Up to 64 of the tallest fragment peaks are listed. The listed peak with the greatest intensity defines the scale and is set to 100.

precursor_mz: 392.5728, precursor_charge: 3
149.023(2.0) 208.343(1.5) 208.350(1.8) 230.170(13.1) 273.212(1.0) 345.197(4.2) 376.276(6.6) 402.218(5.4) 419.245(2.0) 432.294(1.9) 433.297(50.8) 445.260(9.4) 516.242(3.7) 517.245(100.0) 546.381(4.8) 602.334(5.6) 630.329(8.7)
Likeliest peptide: [TMT6plex]-DGDILGK[TMT6plex]
Probability correct: 99%
Formula: C46[13C]8H92N10[15N]2O16
Theoretical neutral mass: 1174.6963 Da
Explained intensity: 90%
Backbone bonds with an ion: 6 of 6
Precursor neutral mass: 1174.697 Da
Residues the ladder does not order: none
Fragment annotation: 376.28 -> y_1+, 433.30 -> y_2+, 546.38 -> y_3+, 345.20 -> b_1+, 402.22 -> b_2+, 517.25 -> b_3+, 630.33 -> b_4+, 602.33 -> a_4+, 230.17 -> cleaved tag

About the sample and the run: Source species: Homo sapiens. The protein sample was treated with trypsin for digestion. Run on Q Exactive HF, fragmented with HCD.